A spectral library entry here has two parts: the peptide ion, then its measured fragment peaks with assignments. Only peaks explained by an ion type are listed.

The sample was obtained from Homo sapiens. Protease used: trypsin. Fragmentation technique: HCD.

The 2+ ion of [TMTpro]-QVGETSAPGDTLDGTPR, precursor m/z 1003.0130
m/z=112.087, ab=2, assignment=imm R-NH3
m/z=175.119, ab=10, assignment=y1
m/z=255.145, ab=20, assignment=y2-NH3
m/z=270.108, ab=3, assignment=internal PGD
m/z=272.172, ab=12, assignment=y2
m/z=305.217, ab=7, assignment=tag ion
m/z=371.156, ab=3, assignment=internal PGDT
m/z=405.279, ab=11, assignment=a1
m/z=412.231, ab=14, assignment=y4-H2O
m/z=430.241, ab=100, assignment=y4
m/z=433.275, ab=49, assignment=b1
m/z=504.348, ab=6, assignment=a2
m/z=528.242, ab=3, assignment=y5-NH3
m/z=532.343, ab=16, assignment=b2
m/z=545.268, ab=5, assignment=y5
m/z=589.364, ab=7, assignment=b3
m/z=599.266, ab=7, assignment=internal PGDTLD
m/z=690.413, ab=5, assignment=a4
m/z=718.406, ab=14, assignment=b4
m/z=741.389, ab=3, assignment=y7-H2O
m/z=759.399, ab=55, assignment=y7
m/z=791.459, ab=3, assignment=a5
m/z=819.455, ab=10, assignment=b5
m/z=856.417, ab=3, assignment=y8-H2O
m/z=888.476, ab=5, assignment=b6-H2O
m/z=906.485, ab=13, assignment=b6
m/z=949.530, ab=5, assignment=a7
m/z=959.513, ab=9, assignment=b7-H2O
m/z=977.523, ab=23, assignment=b7
m/z=994.009, ab=5, assignment=precursor-H2O(2+)
m/z=1011.477, ab=3, assignment=y10-NH3
m/z=1028.500, ab=24, assignment=y10
m/z=1099.540, ab=6, assignment=y11
m/z=1186.566, ab=7, assignment=y12
m/z=1246.621, ab=6, assignment=b10
m/z=1287.617, ab=13, assignment=y13
m/z=1416.653, ab=3, assignment=y14
m/z=1473.680, ab=15, assignment=y15
m/z=1572.748, ab=14, assignment=y16
Assignment confidence: 0.99

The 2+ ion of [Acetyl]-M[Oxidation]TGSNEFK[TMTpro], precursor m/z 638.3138
m/z=120.081, ab=15, assignment=imm F
m/z=162.058, ab=9, assignment=a1
m/z=190.053, ab=57, assignment=b1
m/z=305.215, ab=42, assignment=tag ion
m/z=330.112, ab=11, assignment=b3-H2O
m/z=451.320, ab=100, assignment=y1
m/z=598.389, ab=55, assignment=y2
m/z=727.434, ab=14, assignment=y3
Assignment confidence: 0.98